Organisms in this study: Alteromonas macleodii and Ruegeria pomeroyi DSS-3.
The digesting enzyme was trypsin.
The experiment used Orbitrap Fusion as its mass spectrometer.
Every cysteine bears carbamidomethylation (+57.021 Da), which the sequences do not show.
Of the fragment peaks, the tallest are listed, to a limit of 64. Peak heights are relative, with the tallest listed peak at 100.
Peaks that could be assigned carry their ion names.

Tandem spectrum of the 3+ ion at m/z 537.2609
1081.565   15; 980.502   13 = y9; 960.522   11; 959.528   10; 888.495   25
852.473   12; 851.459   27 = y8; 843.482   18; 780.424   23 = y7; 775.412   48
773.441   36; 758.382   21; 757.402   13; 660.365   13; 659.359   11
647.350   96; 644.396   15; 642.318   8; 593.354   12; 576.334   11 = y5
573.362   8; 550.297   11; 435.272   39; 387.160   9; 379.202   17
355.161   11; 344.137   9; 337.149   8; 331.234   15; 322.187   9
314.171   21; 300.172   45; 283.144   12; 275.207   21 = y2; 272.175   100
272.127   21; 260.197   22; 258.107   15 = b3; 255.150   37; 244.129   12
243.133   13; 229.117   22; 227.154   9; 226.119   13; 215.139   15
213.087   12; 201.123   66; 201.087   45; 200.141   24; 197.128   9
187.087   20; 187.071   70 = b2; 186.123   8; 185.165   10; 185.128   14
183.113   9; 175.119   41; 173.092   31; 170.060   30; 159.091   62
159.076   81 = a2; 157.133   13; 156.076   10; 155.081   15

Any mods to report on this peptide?
Nope.

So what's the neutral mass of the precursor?
The m/z less the proton mass (1.00728), all multiplied by 3, is 1608.761 Da.

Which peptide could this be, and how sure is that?
- DAAEAATEAGFSVDKK | firm, 99%
Probably co-isolated: IWEAIEAKL (2+), giving y2 260.197, b2 300.172, y3 331.234, y5 573.362, y6 644.396, y7 773.441